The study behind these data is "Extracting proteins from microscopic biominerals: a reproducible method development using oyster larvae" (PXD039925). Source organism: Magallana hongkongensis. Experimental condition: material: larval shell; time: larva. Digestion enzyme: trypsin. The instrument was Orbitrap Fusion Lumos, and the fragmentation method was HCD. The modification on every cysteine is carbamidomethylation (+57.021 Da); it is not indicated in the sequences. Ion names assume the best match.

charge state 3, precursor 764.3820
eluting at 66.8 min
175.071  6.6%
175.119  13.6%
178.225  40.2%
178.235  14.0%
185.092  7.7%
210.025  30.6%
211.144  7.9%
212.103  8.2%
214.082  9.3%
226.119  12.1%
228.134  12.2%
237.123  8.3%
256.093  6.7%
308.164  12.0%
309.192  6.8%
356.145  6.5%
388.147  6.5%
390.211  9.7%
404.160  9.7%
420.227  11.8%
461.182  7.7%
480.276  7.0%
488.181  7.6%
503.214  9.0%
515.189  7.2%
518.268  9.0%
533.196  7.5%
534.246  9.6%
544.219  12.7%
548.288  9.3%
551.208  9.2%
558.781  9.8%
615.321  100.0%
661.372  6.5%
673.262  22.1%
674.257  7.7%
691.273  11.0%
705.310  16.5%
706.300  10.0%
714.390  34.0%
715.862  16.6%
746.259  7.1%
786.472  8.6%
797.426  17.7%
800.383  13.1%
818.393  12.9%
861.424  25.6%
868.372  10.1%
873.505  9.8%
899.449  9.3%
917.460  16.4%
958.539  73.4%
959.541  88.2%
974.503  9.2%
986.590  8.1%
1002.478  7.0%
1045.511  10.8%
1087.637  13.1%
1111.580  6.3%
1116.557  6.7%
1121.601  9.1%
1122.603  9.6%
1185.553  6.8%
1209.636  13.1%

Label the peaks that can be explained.
175.119 y1
390.211 y3
518.268 y4
615.321 y5
308.164 y5^2+
714.390 y6
861.424 y7
974.503 y8
211.144 b2
818.393 b7
917.460 b8
1045.511 b9
1116.557 b10
797.426 y7-CH4SO
1111.580 y10-CH4SO
800.383 b7-H2O
899.449 b8-H2O
356.145 PEE internal
503.214 PEEF internal
705.310 PEEFTT internal

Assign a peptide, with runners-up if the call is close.
- IPEEFTTVQASNLM(ox)VPQTNR	near certain
Likely co-fragmented peptide: SSGSSYPSLLQCLK, charge 2, m/z 763.88; its peaks: b2 175.071, y3 420.227, y4 548.288, y5 661.372, y8 958.539, y9 1121.601